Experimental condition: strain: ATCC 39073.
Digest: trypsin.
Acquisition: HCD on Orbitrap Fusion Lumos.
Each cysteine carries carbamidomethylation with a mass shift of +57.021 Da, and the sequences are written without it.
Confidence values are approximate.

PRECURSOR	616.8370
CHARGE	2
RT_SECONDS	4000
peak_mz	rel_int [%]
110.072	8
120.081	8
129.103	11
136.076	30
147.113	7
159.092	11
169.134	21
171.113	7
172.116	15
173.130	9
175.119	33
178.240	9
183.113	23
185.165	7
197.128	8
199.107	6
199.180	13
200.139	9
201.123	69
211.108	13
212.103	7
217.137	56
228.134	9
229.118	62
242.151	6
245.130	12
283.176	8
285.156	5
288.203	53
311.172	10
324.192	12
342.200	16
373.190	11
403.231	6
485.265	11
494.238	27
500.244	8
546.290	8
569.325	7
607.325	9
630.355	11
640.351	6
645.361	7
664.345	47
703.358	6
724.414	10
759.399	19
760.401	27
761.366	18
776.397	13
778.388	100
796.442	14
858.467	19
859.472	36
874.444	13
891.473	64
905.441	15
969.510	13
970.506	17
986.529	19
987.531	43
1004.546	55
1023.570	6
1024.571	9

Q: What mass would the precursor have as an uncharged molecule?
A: 1231.659 Da, which is the difference m/z − 1.00728 multiplied by 2.

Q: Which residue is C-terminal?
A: Arginine, i.e. R.

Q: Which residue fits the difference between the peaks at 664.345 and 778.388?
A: A residue mass of 114.043, that of asparagine (N), matches the observed gap of 114.043.

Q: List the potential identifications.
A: EVLLNGITMSR
Match confidence: 99%

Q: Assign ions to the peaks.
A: 171.113 [int GI], 175.119 [y1], 200.139 [int LN-CO], 201.123 [a2], 211.108 [b2-H2O], 228.134 [int LN], 229.118 [b2], 285.156 [int LNG], 324.192 [b3-H2O], 342.200 [b3], 494.238 [y4], 569.325 [b5], 607.325 [y5], 664.345 [y6], 761.366 [y7-NH3], 778.388 [y7], 874.444 [y8-NH3], 891.473 [y8], 987.531 [y9-NH3], 1004.546 [y9]

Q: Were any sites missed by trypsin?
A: Zero.

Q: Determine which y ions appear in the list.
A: y1, y4, y5, y6, y7, y8 and y9.

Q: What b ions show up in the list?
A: b2, b3 and b5.

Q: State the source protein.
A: NADH dehydrogenase subunit L (Moth_0985, Q2RJT9), residues 51 to 61; the same sequence is also encoded elsewhere (other genes: 2).